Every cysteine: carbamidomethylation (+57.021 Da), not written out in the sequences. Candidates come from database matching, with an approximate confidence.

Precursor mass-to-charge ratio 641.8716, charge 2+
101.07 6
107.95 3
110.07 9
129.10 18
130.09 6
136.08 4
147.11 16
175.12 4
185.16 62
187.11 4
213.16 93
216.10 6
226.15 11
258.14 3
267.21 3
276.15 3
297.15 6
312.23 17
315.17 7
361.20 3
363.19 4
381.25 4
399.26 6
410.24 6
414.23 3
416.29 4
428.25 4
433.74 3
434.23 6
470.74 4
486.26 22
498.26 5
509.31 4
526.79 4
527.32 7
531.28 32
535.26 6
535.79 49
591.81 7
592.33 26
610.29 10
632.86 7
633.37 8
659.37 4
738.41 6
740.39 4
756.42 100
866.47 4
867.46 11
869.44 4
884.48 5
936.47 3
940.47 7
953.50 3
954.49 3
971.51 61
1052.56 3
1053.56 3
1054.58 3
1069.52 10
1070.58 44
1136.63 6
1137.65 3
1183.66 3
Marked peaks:
101.07: imm Q
129.10: y1-H2O
130.09: y1-NH3
147.11: y1
185.16: a2
187.11: int(VS)
213.16: b2
216.10: int(SQ)
226.15: int(PK)
258.14: y2-H2O
276.15: y2
297.15: int(VSQ-H2O)
312.23: b3
315.17: int(VSQ)
363.19: y3
381.25: b4-H2O
399.26: b4
428.25: int(LVSQ)
433.74: y8-H2O^2
486.26: y9^2
509.31: b5-H2O
526.79: y10-H2O^2
527.32: b5
531.28: y5
535.79: y10^2
592.33: y11^2
632.86: p-H2O^2
633.37: p-H2O^2 iso1
659.37: y6
738.41: y7-H2O
756.42: y7
866.47: y8-H2O
867.46: y8-NH3
884.48: y8
953.50: y9-H2O
954.49: y9-NH3
971.51: y9
1053.56: y10-NH3
1070.58: y10
1136.63: b11
1183.66: y11
Likeliest peptide: VLVSQPKPASEK
Certainty: very strong, 99%
PTMs: none
Monoisotopic mass: 1281.7293 Da
Precursor error: -0.5 ppm
Intensity explained: 86%
Bonds covered: 10 of 11
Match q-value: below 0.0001
Order not shown by the fragments: P8-A9
Looks chimeric with: VLEAENKHWR, charge 2, m/z 641.34; its peaks: y1 175.12, y2 361.20, y3 498.26, y5 740.39, y6 869.44, y7 940.47, y8 1069.52

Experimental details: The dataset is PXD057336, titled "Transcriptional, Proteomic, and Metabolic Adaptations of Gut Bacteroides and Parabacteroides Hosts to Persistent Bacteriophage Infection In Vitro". The enzyme used for digestion was trypsin. Note that the data were acquired on Orbitrap Exploris 480 with HCD fragmentation.